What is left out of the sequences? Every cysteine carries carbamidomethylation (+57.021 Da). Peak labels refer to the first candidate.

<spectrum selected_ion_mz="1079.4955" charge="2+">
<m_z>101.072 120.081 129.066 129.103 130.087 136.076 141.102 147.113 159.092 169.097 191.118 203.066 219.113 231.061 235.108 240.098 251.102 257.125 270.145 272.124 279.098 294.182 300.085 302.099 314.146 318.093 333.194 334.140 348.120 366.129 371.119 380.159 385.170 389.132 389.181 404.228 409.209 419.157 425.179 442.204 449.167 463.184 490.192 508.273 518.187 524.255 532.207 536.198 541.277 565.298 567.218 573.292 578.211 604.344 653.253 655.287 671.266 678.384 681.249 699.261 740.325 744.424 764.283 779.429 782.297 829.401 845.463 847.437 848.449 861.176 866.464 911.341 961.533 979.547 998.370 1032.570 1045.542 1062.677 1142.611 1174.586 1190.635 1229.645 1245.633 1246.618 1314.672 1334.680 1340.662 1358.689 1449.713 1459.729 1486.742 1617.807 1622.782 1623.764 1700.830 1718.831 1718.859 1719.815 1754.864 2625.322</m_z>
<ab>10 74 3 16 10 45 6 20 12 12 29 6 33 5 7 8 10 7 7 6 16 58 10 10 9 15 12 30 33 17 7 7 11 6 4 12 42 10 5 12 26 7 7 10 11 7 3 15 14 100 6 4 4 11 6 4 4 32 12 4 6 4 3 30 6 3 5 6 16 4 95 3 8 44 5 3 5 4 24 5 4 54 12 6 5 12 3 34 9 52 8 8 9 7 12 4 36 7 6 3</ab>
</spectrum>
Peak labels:
y(1) +K 147.113
y(2) +F 294.182
y(3) +D 409.209
y(4) +V 508.273
y(5) +G 565.298
y(6) +I 678.384
y(7) +T 779.429
y(8) +S 866.464
y(9) +I 979.547
y(10) +Y 1142.611
y(11) +S 1229.645
y(12) +E 1358.689
y(13) +T 1459.729
y(14) +Y 1622.782
b(2) +FA 219.113
b(3) +D 334.140
b(4) +D 449.167
b(5) +S 536.198
b(6) +Y 699.261
y(1)-H2O 129.103
y(1)-NH3 130.087
y(8)-H2O 848.449
y(9)-H2O 961.533
b(5)-H2O 518.187
b(6)-H2O 681.249
b(7)-H2O 782.297
b(8)-H2O 911.341
b(9)-H2O 998.370
a(2) 191.118
a(6) 671.266
internal-DS 203.066
internal-DD 231.061
internal-SY 251.102
internal-GVD 272.124
internal-DDS-H2O 300.085
internal-ADD 302.099
internal-DDS 318.093
internal-DSY-H2O 348.120
internal-DSY 366.129
internal-ADDS 389.132
imm F 120.081
imm Y 136.076
Assignment: FADDSYTESYISTIGVDFK 99%
Formula: C98H140N20O35; Monoisotopic mass: 2156.9790 Da; Precursor error: -1.2 ppm; Intensity explained: 71%; Bond coverage: 17 of 18; From protein: Small GTP-binding protein Rab1, putative (Tb08.12O16.530, D6XMQ7); Protein's organism: Trypanosoma brucei

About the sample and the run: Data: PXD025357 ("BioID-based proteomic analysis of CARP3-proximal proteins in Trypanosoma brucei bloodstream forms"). The sample is from Trypanosoma brucei. The sample: material: cells; time: bloodstream form. Peptides were generated by digestion with trypsin. Instrument used: Q Exactive. Fragment peaks have been charge-reduced to 1+ wherever their charge could be determined.